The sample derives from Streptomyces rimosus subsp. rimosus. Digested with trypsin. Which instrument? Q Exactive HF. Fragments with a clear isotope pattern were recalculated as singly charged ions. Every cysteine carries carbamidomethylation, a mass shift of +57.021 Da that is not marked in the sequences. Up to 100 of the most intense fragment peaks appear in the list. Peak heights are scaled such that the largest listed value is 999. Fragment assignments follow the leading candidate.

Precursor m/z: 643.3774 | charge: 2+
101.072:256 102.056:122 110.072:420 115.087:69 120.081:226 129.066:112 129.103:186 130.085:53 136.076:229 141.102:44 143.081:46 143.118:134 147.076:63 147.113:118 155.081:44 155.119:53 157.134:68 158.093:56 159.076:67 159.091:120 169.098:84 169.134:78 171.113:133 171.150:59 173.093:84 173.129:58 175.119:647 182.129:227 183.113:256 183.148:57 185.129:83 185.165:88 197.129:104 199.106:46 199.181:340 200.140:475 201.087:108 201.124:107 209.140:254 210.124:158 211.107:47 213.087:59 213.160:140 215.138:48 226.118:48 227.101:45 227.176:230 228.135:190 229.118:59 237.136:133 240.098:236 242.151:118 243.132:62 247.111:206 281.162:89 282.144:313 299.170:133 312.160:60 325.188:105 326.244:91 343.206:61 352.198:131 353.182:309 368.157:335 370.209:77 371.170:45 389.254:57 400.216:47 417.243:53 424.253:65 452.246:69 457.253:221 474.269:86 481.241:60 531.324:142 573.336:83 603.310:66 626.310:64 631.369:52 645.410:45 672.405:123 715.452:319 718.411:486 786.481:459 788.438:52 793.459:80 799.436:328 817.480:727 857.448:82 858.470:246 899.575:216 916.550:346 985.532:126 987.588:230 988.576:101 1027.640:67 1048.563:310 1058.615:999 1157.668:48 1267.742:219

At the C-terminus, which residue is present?
R, that is, arginine.

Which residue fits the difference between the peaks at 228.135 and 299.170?
The separation is 71.035, consistent with alanine (A) at residue mass 71.037.

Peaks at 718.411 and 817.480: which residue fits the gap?
A difference of 99.069 is observed; it matches valine (V), residue mass 99.068.

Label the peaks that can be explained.
175.119	y1 +R
389.254	y3 +TL
631.369	y5 +IE
718.411	y6 +S
817.480	y7 +V
916.550	y8 +V
987.588	y9 +A
1058.615	y10 +A
228.135	b2 +QV
299.170	b3 +A
370.209	b4 +A
158.093	y1-NH3
210.124	b2-H2O
211.107	b2-NH3
281.162	b3-H2O
282.144	b3-NH3
352.198	b4-H2O
353.182	b4-NH3
452.246	b5-NH3
101.072	a1
200.140	a2
242.151	int. VAA
102.056	immonium E

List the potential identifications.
{"QVAAVVSIETLR": "99%"}